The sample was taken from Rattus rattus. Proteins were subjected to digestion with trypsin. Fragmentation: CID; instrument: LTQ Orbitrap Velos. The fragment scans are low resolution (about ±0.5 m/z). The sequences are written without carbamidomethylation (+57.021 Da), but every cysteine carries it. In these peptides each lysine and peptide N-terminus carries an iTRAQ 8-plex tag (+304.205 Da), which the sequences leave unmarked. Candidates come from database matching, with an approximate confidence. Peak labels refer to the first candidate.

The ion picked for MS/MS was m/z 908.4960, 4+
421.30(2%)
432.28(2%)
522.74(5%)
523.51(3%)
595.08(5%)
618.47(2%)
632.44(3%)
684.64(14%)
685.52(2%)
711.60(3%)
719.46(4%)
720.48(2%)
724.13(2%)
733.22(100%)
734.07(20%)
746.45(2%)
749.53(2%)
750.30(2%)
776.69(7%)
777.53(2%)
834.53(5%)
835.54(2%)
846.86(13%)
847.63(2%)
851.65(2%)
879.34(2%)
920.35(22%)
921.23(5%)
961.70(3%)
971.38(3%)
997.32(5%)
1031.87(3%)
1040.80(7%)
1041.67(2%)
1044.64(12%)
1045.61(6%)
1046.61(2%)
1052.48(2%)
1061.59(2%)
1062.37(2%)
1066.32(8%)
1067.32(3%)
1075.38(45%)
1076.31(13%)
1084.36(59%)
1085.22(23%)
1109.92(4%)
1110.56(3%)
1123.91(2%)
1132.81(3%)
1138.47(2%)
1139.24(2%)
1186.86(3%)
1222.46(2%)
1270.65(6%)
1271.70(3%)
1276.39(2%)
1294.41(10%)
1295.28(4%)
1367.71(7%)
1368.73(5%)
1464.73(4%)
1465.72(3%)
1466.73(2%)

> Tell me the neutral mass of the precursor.
3629.955 Da; that is (m/z − 1.00728) times 4.

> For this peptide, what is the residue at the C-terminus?
R, that is, arginine.

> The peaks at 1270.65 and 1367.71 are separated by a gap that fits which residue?
Taking the difference yields 97.06, in agreement with proline (P), residue mass 97.05.

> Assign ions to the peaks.
432.28: y4 | 618.47: y6 | 719.46: y7 | 834.53: y8 | 1044.64: y10 | 1270.65: y12 | 1367.71: y13 | 684.64: y13++ | 1464.73: y14 | 733.22: y14++ | 776.69: y15++ | 1186.86: y20++ | 1222.46: y21++ | 632.44: b3 | 920.35: b11++ | 1040.80: b14++ | 1084.36: b15++ | 1132.81: b16++ | 1294.41: b19++ | 846.86: b10++ or y22-H2O+++ | 1075.38: b7 or b15-H2O++ | 720.48: y7 iso1 | 835.54: y8 iso1 | 1045.61: y10 iso1 | 1271.70: y12 iso1 | 1368.73: y13 iso1 | 1465.72: y14 iso1

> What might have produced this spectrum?
DLVTLDNLAKM(+15.99)PGSSPPPEPIDTSVISGR
Posterior probability: 0.99

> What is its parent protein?
Marker of proliferation Ki-67 (Mki67, D4A0Y6, Rattus norvegicus), residues 2349 to 2377.

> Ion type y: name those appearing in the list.
y4, y6, y7, y8, y10, y12, y13, y14, y15, y20 and y21.